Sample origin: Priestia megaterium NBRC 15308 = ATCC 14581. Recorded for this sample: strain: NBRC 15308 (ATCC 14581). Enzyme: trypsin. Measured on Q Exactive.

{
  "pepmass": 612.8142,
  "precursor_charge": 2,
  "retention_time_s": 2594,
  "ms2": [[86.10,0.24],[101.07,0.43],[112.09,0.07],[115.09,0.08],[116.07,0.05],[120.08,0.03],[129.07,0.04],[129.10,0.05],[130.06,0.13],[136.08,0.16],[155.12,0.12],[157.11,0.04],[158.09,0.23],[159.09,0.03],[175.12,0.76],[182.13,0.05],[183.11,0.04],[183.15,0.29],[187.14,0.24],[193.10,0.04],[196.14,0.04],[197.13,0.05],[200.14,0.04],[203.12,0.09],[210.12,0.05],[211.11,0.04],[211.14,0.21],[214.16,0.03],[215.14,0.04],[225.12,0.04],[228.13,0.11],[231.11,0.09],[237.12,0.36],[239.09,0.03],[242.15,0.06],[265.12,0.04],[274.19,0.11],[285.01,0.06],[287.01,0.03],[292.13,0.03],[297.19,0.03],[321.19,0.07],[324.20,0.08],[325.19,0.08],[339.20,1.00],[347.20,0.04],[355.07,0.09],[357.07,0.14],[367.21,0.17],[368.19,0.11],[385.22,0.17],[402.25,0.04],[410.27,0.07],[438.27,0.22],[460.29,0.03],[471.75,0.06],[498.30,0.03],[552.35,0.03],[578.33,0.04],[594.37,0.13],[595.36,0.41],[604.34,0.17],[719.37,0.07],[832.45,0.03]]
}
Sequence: TYQLDGSLTAR - high, 99%
Modified residues: none; Chemical formula: C52H85N15O19; Precursor mass error: -0.6 ppm; Explained intensity: 34%; Bond coverage: 7 of 10; Protein match: 5-oxoprolinase subunit A (pxpA, A0A0B6ANP3); Protein positions: 170-180; Neutral mass: 1223.614 Da
Annotation:
86.10  imm(L/I)
101.07  imm(Q)
112.09  imm(R-NH3)
136.08  imm(Y)
157.11  y1-H2O
158.09  y1-NH3
175.12  y1
237.12  a2
265.12  b2
347.20  y3
460.29  y4
471.75  y9-H2O²⁺
604.34  y6
719.37  y7
832.45  y8